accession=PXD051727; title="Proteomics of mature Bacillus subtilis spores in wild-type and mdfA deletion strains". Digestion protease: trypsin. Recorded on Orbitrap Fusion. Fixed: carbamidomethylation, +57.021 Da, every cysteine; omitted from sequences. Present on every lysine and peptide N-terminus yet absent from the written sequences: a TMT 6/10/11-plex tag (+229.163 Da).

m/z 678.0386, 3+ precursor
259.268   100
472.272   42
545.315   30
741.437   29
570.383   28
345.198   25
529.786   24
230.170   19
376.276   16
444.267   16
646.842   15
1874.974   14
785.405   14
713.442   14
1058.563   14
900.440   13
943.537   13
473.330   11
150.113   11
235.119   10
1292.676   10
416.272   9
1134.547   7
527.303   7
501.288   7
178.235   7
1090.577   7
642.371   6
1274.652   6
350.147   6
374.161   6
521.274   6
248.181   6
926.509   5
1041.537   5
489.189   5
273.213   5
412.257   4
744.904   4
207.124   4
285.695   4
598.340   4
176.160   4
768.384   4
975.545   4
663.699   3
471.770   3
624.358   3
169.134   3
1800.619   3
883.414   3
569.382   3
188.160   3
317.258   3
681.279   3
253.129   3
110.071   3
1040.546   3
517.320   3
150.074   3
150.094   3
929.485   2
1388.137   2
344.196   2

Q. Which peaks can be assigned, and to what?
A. y6++ 472.272, b3 545.315, b5 741.437, y3 570.383, b1 345.198, tag ion 230.170, y1 376.276, b2 444.267, a5 713.442, y6 943.537, y2 473.330, int. PH 235.119, a2 416.272, b3-H2O 527.303, b4 642.371, int. GCR 374.161, y6-NH3 926.509, int. PH-CO 207.124, y3++ 285.695, b7 975.545, b4-H2O 624.358, immonium H 110.071, y7-NH3 1040.546, a3 517.320

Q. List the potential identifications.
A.
1) DVTPVPHNGCRPPK - 90%

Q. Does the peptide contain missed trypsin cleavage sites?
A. None present.